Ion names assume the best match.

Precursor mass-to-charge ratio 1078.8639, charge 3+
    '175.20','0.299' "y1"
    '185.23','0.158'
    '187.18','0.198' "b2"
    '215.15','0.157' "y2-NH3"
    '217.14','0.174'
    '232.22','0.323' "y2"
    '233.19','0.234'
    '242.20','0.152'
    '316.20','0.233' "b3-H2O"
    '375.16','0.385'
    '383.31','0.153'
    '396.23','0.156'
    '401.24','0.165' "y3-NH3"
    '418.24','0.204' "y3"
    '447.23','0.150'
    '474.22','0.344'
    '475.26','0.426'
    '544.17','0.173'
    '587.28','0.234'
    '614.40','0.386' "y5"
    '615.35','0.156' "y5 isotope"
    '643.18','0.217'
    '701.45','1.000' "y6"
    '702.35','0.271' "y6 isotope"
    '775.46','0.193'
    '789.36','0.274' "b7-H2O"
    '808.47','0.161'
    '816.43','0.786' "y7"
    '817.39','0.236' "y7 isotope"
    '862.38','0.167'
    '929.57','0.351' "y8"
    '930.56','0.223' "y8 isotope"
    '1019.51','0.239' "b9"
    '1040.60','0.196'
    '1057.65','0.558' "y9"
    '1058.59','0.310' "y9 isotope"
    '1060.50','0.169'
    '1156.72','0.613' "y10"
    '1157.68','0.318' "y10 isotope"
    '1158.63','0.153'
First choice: EGM(ox)PYNVLVVVSPFDDSNVVQIDSPVWGR, high
Modified residues: oxidation on M3; Monoisotopic mass: 3233.5703 Da; Precursor mass error: -0.1 ppm; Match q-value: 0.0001; Protein match: Hexamerin 70b (Hex70b, Q6J4Q1); Residues: 610-638; Organism: Apis mellifera

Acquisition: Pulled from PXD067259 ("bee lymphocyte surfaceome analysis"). Taxonomy: Apis mellifera. Sample details: material: hemocytes; extract: cell-surface tryptic shaving peptides. The protein sample was treated with trypsin for digestion. The spectra come from Orbitrap Exploris 240, and fragmentation was by HCD. MS2 resolution: low (0.5 m/z tolerance).